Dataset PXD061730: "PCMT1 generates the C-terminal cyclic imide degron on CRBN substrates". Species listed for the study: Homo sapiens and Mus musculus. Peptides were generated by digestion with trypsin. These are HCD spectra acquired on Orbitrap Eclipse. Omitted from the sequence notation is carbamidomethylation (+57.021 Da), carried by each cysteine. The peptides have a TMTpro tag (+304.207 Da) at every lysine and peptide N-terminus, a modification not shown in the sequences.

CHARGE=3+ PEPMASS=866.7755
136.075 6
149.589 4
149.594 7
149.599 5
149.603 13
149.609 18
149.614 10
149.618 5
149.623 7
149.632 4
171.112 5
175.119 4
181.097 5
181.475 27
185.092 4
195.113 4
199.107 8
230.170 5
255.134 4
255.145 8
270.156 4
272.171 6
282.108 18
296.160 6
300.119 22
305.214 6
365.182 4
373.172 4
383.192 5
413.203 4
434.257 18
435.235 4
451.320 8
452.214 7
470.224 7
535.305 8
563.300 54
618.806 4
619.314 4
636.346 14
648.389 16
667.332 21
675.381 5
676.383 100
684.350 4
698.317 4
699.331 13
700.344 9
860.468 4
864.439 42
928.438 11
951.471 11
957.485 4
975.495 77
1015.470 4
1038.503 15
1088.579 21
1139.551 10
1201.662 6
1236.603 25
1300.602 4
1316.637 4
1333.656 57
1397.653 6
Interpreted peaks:
171.112  PT-CO internal
175.119  y1
181.097  PT-H2O internal
185.092  PS internal
195.113  PP internal
199.107  PT internal
255.145  y2-NH3
272.171  y2
282.108  PSD-H2O internal
296.160  PPT internal
300.119  PSD internal
305.214  tag ion
373.172  PTSS internal
383.192  PPTS internal
413.203  LPSD internal
434.257  b1
470.224  PPTSS internal
535.305  a2
563.300  b2
648.389  a3
667.332  y13-CH4SO++
676.383  b3
684.350  y6
699.331  y13++
860.468  b5
864.439  y8-CH4SO
928.438  y8
951.471  y9-CH4SO
957.485  b6-H2O
975.495  b6
1015.470  y9
1038.503  y10-CH4SO
1088.579  b7
1139.551  y11-CH4SO
1201.662  b8
1236.603  y12-CH4SO
1300.602  y12
1333.656  y13-CH4SO
1397.653  y13
Peptide call: EELPSDLLPPTSSPM[Oxidation]PSPMPR
Assignment confidence: moderate, 75%
Also possible: EELPSDLLPPTSSPMPSPM[Oxidation]PR, very weak, 20%
These differ only in where the modification sits.